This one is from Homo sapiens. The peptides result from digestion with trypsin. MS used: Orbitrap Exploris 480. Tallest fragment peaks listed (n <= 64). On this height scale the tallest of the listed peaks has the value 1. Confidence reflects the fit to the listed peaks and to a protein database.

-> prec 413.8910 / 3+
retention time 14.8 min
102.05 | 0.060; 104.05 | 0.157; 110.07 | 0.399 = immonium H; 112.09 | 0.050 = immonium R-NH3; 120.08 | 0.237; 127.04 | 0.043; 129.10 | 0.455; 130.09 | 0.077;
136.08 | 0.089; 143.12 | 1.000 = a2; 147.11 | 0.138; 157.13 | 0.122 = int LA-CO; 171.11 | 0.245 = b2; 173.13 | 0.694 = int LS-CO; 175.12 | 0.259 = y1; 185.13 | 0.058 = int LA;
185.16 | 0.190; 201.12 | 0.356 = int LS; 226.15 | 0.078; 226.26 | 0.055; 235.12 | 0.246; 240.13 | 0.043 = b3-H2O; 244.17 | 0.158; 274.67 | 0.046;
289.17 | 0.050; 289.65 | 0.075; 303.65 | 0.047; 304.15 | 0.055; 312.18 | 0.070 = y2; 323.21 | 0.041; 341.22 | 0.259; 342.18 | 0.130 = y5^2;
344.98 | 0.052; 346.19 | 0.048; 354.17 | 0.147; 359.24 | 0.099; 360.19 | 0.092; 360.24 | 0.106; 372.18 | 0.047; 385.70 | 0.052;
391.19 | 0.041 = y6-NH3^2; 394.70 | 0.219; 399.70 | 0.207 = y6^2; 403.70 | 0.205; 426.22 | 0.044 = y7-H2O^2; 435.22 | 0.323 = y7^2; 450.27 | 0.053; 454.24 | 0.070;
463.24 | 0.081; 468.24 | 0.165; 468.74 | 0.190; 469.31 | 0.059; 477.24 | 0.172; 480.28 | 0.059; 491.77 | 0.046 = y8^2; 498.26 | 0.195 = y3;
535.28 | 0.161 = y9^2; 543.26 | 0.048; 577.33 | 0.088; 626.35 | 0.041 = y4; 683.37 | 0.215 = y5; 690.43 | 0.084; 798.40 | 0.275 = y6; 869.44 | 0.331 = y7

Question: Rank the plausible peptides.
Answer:
1. GLSLADGKWHR [0.99]

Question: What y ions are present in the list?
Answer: y1, y2, y3, y4, y5, y6, y7, y8 and y9.

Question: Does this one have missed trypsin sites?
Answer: missed=1; after K8.

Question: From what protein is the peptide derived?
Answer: Collagen alpha-2(XI) chain (COL11A2, P13942), residues 141 to 151.